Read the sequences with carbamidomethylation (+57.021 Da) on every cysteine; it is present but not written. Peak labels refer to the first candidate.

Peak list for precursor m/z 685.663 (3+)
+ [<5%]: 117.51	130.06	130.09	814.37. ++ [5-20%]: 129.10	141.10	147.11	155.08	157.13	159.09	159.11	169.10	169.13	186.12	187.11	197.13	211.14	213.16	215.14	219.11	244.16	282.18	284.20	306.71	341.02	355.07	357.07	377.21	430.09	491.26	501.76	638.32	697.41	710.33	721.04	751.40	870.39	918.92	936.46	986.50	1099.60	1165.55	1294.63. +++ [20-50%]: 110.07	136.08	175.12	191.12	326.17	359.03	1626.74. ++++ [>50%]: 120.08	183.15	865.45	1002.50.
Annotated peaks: [(120.08, "F immonium"), (1002.50, "y8"), (183.15, "PL-CO internal"), (865.45, "y7"), (191.12, "a2"), (1626.74, "y13"), (110.07, "H immonium"), (136.08, "Y immonium"), (326.17, "PLD internal"), (175.12, "y1"), (211.14, "PL internal"), (1165.55, "y9"), (638.32, "y5"), (751.40, "y6"), (491.26, "y4"), (918.92, "y15 2+"), (501.76, "y8 2+"), (377.21, "y3"), (219.11, "b2")]
Rank 1: AFPLDMSQYHNLFNTTR
Confidence: 0.99
Molecular formula: C92H135N25O27S
Backbone bonds with an ion: 10 of 16
From protein: Carnitine O-palmitoyltransferase 2, mitochondrial (LOC411473, A0A7M7R5J0)
Protein's organism: Apis mellifera
Precursor neutral mass: 2053.967 Da
Order not fixed by the main ion series: A1-F2, P3-L4, D5-Q8

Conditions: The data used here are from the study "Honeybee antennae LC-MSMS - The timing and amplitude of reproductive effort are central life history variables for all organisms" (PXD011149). This sample is of Apis mellifera origin. Proteolysis: trypsin. Run on Q Exactive.